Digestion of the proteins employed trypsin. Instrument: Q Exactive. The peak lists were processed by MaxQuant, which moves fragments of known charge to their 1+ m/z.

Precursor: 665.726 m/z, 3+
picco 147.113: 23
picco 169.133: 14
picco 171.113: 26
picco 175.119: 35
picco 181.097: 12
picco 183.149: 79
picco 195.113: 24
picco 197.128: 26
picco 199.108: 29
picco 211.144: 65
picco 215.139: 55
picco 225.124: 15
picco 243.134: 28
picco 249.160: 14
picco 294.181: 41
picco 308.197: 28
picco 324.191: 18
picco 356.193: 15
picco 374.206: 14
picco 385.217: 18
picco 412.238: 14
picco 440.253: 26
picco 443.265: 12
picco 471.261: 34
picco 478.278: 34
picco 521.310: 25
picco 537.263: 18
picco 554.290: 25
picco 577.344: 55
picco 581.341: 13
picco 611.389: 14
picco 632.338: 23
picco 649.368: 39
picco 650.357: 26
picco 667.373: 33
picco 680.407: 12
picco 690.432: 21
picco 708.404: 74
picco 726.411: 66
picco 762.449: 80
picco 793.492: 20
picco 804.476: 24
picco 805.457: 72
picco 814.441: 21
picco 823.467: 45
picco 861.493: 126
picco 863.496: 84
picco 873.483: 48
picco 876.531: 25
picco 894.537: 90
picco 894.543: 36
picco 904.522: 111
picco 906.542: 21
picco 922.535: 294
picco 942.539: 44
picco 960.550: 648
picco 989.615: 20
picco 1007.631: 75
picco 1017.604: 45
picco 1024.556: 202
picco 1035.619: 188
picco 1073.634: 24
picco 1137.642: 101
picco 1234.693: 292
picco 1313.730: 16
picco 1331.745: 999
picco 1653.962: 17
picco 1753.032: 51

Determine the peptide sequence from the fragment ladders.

The precursor m/z of 665.726 at charge 3+ translates to a neutral mass of 1994.156 Da.

y ions read from the C-terminal end; the starting point is water plus a proton (19.018):
y1 147.113: +128.095 = K
y2 294.181: +147.068 = F
y4 521.310: +227.129 = a gap, perhaps A + R, or L/I + N, or Q + V
y5 649.368: +128.058 = Q
y6 762.449: +113.081 = L/I
y7 863.496: +101.047 = T
y8 960.550: +97.054 = P
y9 1073.634: +113.084 = L/I
y? 1653.962: +580.328 = an unassigned stretch
y? 1753.032: +99.070 = V
What remains between the final y ion and the whole peptide (MH+)? 242.13 = a gap, perhaps E + L/I, or K + N

The b-ion series, read from the N-terminus, with a start of 1.007 (one proton):
b2 243.134: +242.127 = a gap, perhaps E + L/I, or K + N
b? 611.389: +368.255 = an unassigned stretch
b? 726.411: +115.022 = D
b? 823.467: +97.056 = P
b? 922.535: +99.068 = V
b? 1035.619: +113.084 = L/I

From b 611.389, y 1653.962 and the neutral mass: 269.18 = a gap, perhaps L/I + R

Sequence with mass gaps: <gap 242.127>V<gap 269.18>DPVLPTLQ<gap 227.129>FK. Read L as L or I.

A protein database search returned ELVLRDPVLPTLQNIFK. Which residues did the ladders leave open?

242.127: EL, 242.127 by calculation
269.18: LR, 269.185 by calculation
227.129: NI, 227.127 by calculation
Calculated mass 1994.156 Da; observed 1994.156 Da.

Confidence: 0.99
Fragment matches: 147.113: y1 +K | 294.181: y2 +F | 521.310: y4 +NI | 649.368: y5 +Q | 762.449: y6 +L | 863.496: y7 +T | 960.550: y8 +P | 1073.634: y9 +L | 1653.962: y14 | 1753.032: y15 +V | 243.134: b2 +EL | 611.389: b5 +VLR | 726.411: b6 +D | 823.467: b7 +P | 412.238: b7++ | 922.535: b8 +V | 1035.619: b9 +L | 632.338: y5-NH3 | 942.539: y8-H2O | 225.124: b2-H2O | 324.191: b3-H2O | 708.404: b6-H2O | 805.457: b7-H2O | 904.522: b8-H2O | 1017.604: b9-H2O | 215.139: a2 | 894.543: a8 | 1007.631: a9 | 169.133: int. PV-CO | 171.113: int. PT-CO | 181.097: int. PT-H2O | 183.149: int. LP-CO | 197.128: int. PV | 199.108: int. PT | 211.144: int. LP | 356.193: int. LQN | 385.217: int. LRD | 440.253: int. PTLQ | 554.290: int. PTLQN | 667.373: int. PTLQNI